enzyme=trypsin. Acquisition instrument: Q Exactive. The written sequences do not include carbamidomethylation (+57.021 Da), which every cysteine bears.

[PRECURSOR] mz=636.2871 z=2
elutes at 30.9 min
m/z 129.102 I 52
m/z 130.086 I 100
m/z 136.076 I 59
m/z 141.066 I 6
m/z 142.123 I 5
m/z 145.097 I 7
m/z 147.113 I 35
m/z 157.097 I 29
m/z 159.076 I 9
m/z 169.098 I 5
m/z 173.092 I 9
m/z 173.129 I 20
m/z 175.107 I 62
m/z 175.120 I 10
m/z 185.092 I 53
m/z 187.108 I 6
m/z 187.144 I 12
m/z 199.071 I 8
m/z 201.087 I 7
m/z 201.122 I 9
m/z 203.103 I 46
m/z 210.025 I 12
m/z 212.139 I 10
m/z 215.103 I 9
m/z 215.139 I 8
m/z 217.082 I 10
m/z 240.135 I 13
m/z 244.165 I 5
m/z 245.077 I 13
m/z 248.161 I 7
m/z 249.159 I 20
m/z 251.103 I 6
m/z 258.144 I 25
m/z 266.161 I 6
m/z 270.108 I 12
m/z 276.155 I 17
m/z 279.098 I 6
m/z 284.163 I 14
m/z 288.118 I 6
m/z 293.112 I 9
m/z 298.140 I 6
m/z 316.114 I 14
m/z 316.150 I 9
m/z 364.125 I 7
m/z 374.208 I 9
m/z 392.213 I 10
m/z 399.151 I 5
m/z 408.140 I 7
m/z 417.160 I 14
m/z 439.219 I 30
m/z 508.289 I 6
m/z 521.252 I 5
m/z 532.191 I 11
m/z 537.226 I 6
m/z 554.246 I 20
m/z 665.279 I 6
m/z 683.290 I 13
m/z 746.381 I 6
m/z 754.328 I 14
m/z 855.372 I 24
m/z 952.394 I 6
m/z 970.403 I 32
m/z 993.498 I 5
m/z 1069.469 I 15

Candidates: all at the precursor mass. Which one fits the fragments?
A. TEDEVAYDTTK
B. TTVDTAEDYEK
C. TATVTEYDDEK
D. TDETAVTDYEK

Candidate B, TTVDTAEDYEK. Matched b and y ions by option: 2 for A, 10 for B, 3 for C and 5 for D.

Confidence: firm
Marked peaks:
| m/z | ion |
|---|---|
| 129.102 | y_1-H2O+ |
| 130.086 | y_1-NH3+ |
| 136.076 | immonium Y |
| 145.097 | int TA-CO |
| 147.113 | y_1+ |
| 173.092 | int TA |
| 173.129 | int TV-CO |
| 175.107 | a_2+ |
| 185.092 | b_2-H2O+ |
| 187.108 | int VD-CO |
| 199.071 | int DT-H2O |
| 201.087 | int AE |
| 201.122 | int TV |
| 203.103 | b_2+ |
| 215.103 | int VD |
| 217.082 | int DT |
| 245.077 | int ED |
| 251.103 | int DY-CO |
| 258.144 | y_2-H2O+ |
| 270.108 | int DTA-H2O |
| 276.155 | y_2+ |
| 279.098 | int DY |
| 284.163 | b_3-H2O+ |
| 288.118 | int DTA |
| 293.112 | int YE |
| 298.140 | int TVD-H2O |
| 316.114 | int AED |
| 316.150 | int TVD |
| 408.140 | int EDY |
| 417.160 | int DTAE |
| 439.219 | y_3+ |
| 537.226 | y_4-NH3+ |
| 554.246 | y_4+ |
| 665.279 | y_5-H2O+ |
| 683.290 | y_5+ |
| 754.328 | y_6+ |
| 855.372 | y_7+ |
| 952.394 | y_8-H2O+ |
| 970.403 | y_8+ |
| 1069.469 | y_9+ |